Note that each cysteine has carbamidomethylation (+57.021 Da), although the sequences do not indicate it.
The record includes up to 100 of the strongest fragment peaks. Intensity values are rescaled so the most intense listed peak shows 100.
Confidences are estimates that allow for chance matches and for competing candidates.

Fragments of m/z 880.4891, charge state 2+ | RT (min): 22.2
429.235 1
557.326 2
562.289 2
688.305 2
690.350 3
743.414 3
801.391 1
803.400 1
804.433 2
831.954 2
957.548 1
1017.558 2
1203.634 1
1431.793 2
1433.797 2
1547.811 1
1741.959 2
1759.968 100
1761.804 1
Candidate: VLDTKWTLLQEQGTK
Estimated confidence: good
Modifications: none
Error: +6.8 ppm
Share of listed intensity explained: 89%
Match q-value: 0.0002
Annotation: 562.289 y_5, 690.350 y_6, 1017.558 y_9, 1203.634 y_10, 1547.811 y_13, 429.235 b_4, 557.326 b_5, 743.414 b_6, 957.548 b_8, 1759.968 parent

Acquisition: The proteins underwent trypsin digestion. The experiment used timsTOF Pro as its mass spectrometer.